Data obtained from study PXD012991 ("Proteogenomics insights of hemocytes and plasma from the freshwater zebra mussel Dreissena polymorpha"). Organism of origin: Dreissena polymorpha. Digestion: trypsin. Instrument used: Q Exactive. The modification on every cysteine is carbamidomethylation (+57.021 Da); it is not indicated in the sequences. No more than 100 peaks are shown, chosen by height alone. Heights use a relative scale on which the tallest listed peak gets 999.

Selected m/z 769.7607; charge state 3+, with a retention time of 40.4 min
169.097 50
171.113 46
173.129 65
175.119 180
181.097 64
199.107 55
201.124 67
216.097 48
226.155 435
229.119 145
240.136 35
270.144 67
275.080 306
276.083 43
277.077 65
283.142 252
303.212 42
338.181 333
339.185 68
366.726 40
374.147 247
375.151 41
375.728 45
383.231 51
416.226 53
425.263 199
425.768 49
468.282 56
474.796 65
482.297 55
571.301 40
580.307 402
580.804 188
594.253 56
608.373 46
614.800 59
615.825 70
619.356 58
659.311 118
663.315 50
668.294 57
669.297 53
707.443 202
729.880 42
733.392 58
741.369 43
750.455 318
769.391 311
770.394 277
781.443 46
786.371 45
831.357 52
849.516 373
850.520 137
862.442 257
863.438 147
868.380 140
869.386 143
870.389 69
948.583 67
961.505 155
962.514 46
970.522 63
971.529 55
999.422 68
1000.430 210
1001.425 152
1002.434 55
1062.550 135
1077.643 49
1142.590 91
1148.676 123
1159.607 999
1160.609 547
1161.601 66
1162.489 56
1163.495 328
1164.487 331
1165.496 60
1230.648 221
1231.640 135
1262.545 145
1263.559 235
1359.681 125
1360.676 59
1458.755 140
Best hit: AAPKPATLVVEAPTVENTSQKR
Confidence in the match: high
Modifications: none | Chemical formula: C100H171N29O33 | Mass error: +0.4 ppm | Protein: FHA domain-containing protein (DPMN_065973, A0A9D3YWY0) | Position in protein: 1699-1720 | Organism: Dreissena polymorpha | Order not fixed by the main ion series: A1-P3, P5-L8, T18-Q20
Fragment ions: 1159.607: y10; 1160.609: y10 iso1; 226.155: int(PK); 580.307: y10 2+; 849.516: b9; 750.455: b8; 862.442: y7; 1230.648: y11; 425.263: b9 2+; 580.804: y10 2+ iso1; 175.119: y1; 961.505: y8; 863.438: y7 iso1; 229.119: int(VE); 1458.755: y13; 850.520: b9 iso1; 1231.640: y11 iso1; 1062.550: y9; 1359.681: y12; 1148.676: b12; 1142.590: y10-NH3; 615.825: y11 2+; 201.124: int(TV); 270.144: int(PAT); 948.583: b10; 474.796: b10 2+; 173.129: int(TV-CO); 181.097: int(PT-H2O); 970.522: y18 2+; 1360.676: y12 iso1; 733.392: y6; 619.356: y5; 482.297: int(PATLV); 199.107: int(PT); 383.231: int(PATL); 169.097: int(AP); 425.768: b9 2+ iso1; 1077.643: b11; 216.097: int(NT); 608.373: int(PKPATL); 171.113: int(PT-CO); 962.514: y8 iso1; 375.728: b8 2+; 729.880: y13 2+; 303.212: y2; 571.301: y10-H2O 2+; 366.726: b8-H2O 2+; 240.136: b3
Probable second peptide in the scan: NCVYMAESQDYR/2 at m/z 768.32, with 275.080: b2; 338.181: y2; 374.147: b3; 868.380: y7; 999.422: y8; 1162.489: y9